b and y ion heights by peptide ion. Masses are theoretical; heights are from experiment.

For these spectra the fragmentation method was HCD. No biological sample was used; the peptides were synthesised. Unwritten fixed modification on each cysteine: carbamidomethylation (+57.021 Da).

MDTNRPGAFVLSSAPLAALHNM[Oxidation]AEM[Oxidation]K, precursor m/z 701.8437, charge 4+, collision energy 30
* 147.1128;14 [y1]
* 247.0747;18 [b2]
* 294.1482;15 [y2]
* 422.1925;14 [b8++]
* 423.1908;3 [y3]
* 453.2249;13 [y12+++]
* 495.7267;47 [b9++]
* 503.2282;3 [y8++]
* 545.2609;40 [b10++]
* 574.2654;15 [y10++]
* 601.8030;20 [b11++]
* 618.2664;5 [b5]
* 645.3190;4 [b12++]
* 679.3338;100 [y12++]
* 697.3518;4 [y20+++]
* 714.8524;31 [y13++]
* 755.3062;14 [y6]
* 758.3683;32 [y14++]
* 801.8843;86 [y15++]
* 843.3777;31 [b8]
* 853.4333;34 [y24+++]
* 858.4264;43 [y16++]
* 892.3652;19 [y7]
* 990.4462;71 [b9]
* 1076.4863;12 [y9]
* 1089.5146;60 [b10]
* 1147.5234;6 [y10]
* 1202.5986;9 [b11]

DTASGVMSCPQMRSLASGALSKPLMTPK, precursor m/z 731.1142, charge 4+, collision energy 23
* 147.1128;7 [y1]
* 217.0819;22 [b2]
* 244.1656;7 [y2]
* 272.1667;5 [y7+++]
* 288.1190;9 [b3]
* 375.1510;9 [b4]
* 432.1725;4 [b5]
* 531.2409;10 [b6]
* 662.2814;5 [b7]
* 671.7043;6 [y19+++]
* 686.3906;5 [y6]
* 725.0479;37 [y20+++]
* 754.0585;35 [y21+++]
* 797.7387;100 [y22+++]
* 830.7615;19 [y23+++]
* 849.7687;50 [y24+++]
* 878.7794;40 [y25+++]
* 893.4305;7 [b26+++]
* 902.4584;24 [y26+++]
* 1007.0528;4 [y19++]
* 1130.5841;5 [y21++]
* 1196.1044;4 [y22++]

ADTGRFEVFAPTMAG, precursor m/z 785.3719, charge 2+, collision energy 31
* 147.0764;5 [y2]
* 187.0713;2 [b2]
* 278.1169;16 [y3]
* 379.1646;2 [y4]
* 438.7141;3 [b8++]
* 476.2173;41 [y5]
* 501.2416;2 [b5]
* 512.2484;11 [b9++]
* 547.2545;8 [y6]
* 547.7669;13 [b10++]
* 596.2933;2 [b11++]
* 646.8171;6 [b12++]
* 777.3526;16 [b7]
* 876.4210;20 [b8]
* 1023.4894;34 [b9]
* 1094.5265;100 [b10]
* 1292.6270;18 [b12]

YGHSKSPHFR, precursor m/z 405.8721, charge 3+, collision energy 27
* 175.1190;54 [y1]
* 278.6532;69 [y4++]
* 322.1874;46 [y2]
* 429.7327;100 [y7++]
* 459.2463;40 [y3]
* 498.2621;76 [y8++]
* 526.7728;42 [y9++]
* 556.2991;61 [y4]
* 643.3311;39 [y5]

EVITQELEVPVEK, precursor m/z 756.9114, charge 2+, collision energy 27
* 147.1128;5 [y1]
* 229.1183;41 [b2]
* 276.1554;9 [y2]
* 342.2024;14 [b3]
* 375.2238;1 [y3]
* 443.2500;8 [b4]
* 472.2766;100 [y4]
* 535.7900;7 [y9++]
* 571.3450;20 [y5]
* 586.3139;13 [y10++]
* 642.8559;6 [y11++]
* 700.3876;28 [y6]
* 813.4716;36 [y7]
* 942.5142;53 [y8]
* 1041.5463;6 [b9]
* 1070.5729;22 [y9]
* 1171.6205;48 [y10]
* 1284.7046;12 [y11]

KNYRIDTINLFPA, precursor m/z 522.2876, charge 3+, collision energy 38
* 136.0744;1 [Imm-Y]
* 187.1077;100 [y2]
* 243.1452;1 [b2]
* 334.1761;1 [y3]
* 395.7140;2 [b6++]
* 446.2378;5 [b7++]
* 502.7798;7 [b8++]
* 559.8013;22 [b9++]
* 562.3096;2 [b4]
* 616.3433;4 [b10++]
* 675.3937;1 [b5]
* 689.8775;1 [b11++]
* 790.4206;4 [b6]
* 891.4683;3 [b7]
* 1004.5524;4 [b8]
* 1118.5953;13 [b9]
* 1231.6793;2 [b10]

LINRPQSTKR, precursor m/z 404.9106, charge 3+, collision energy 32
* 175.1190;21 [y1]
* 358.7061;5 [y6++]
* 491.2936;3 [y4]
* 493.7781;100 [y8++]
* 550.3202;60 [y9++]
* 716.4050;14 [y6]